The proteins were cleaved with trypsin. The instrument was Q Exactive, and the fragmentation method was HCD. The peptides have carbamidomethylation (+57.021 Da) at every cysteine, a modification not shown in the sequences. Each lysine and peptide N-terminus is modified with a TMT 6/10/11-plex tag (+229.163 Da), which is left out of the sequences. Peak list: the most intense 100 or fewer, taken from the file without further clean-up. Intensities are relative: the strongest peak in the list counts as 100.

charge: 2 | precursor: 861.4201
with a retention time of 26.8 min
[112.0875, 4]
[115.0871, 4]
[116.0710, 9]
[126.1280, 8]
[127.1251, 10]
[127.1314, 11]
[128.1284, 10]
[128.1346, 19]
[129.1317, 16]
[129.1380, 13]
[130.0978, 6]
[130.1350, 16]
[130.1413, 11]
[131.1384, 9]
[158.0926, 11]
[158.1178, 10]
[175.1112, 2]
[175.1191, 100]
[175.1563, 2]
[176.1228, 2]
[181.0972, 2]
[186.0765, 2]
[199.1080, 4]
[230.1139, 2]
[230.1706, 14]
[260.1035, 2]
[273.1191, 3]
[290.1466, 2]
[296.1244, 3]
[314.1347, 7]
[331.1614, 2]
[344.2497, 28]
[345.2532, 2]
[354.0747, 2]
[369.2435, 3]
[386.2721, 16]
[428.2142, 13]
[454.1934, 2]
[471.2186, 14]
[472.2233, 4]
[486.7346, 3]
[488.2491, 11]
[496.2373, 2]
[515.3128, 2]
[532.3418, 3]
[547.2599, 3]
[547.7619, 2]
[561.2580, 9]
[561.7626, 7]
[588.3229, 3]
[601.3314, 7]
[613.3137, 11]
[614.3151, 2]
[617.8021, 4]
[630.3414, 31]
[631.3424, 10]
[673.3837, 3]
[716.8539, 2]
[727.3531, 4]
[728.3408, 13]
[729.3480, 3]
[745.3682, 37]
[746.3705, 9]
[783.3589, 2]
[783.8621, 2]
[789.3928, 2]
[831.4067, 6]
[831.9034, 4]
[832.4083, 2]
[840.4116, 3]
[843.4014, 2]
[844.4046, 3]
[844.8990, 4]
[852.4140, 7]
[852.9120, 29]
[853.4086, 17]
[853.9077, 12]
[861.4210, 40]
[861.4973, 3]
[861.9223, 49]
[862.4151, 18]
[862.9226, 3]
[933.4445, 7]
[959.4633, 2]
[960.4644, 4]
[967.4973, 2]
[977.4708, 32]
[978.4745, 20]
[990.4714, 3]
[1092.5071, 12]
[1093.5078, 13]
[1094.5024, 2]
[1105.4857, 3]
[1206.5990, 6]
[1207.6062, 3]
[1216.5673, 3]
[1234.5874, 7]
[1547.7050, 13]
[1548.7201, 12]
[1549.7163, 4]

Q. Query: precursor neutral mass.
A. With 1.00728 as the proton mass, (m/z − 1.00728) × 2 = 1720.826 Da.

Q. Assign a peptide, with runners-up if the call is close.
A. REDDTSGMLPTDR - very high, 99%

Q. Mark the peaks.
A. [(112.0875, "immonium R-NH3"), (126.1280, "tag reporter"), (127.1251, "tag reporter"), (127.1314, "tag reporter"), (128.1284, "tag reporter"), (128.1346, "tag reporter"), (129.1317, "tag reporter"), (129.1380, "tag reporter"), (130.1350, "tag reporter"), (130.1413, "tag reporter"), (131.1384, "tag reporter"), (158.0926, "y1-NH3"), (175.1191, "y1"), (176.1228, "y1 M+1"), (181.0972, "PT-H2O internal"), (199.1080, "PT internal"), (230.1706, "tag ion"), (273.1191, "y2-NH3"), (290.1466, "y2"), (296.1244, "PTD-H2O internal"), (314.1347, "PTD internal"), (386.2721, "b1"), (471.2186, "y4-NH3"), (472.2233, "y4-NH3 M+1"), (486.7346, "b7-H2O++"), (488.2491, "y4"), (515.3128, "b2"), (561.2580, "b8++"), (561.7626, "b8++ M+1"), (601.3314, "y5"), (613.3137, "b3-NH3"), (614.3151, "b3-NH3 M+1"), (617.8021, "b9++"), (630.3414, "b3"), (631.3424, "b3 M+1"), (716.8539, "b11++"), (727.3531, "b4-H2O"), (728.3408, "b4-NH3"), (729.3480, "b4-NH3 M+1"), (745.3682, "b4"), (746.3705, "b4 M+1"), (789.3928, "y7"), (852.4140, "precursor-H2O++"), (852.9120, "precursor-NH3++"), (853.4086, "precursor-NH3++ M+1"), (853.9077, "precursor-NH3++ M+2"), (861.4210, "precursor++"), (861.9223, "precursor++ M+1"), (933.4445, "b6"), (959.4633, "y9-H2O"), (977.4708, "y9"), (978.4745, "y9 M+1"), (990.4714, "b7"), (1092.5071, "y10"), (1093.5078, "y10 M+1"), (1094.5024, "y10 M+2"), (1206.5990, "a9"), (1207.6062, "a9 M+1"), (1234.5874, "b9"), (1547.7050, "b12"), (1548.7201, "b12 M+1"), (1549.7163, "b12 M+2")]

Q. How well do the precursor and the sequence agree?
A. Against the calculated m/z of 861.4199, the error is +0.2 ppm.

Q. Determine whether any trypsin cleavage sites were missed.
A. The missed-cleavage count is 1, with no cut after R1.

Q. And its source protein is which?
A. LIM domain only 7 (Lmo7, A0AAQ4VMW3), residues 1443 to 1455.

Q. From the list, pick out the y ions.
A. y1, y2, y4, y5, y7, y9 and y10.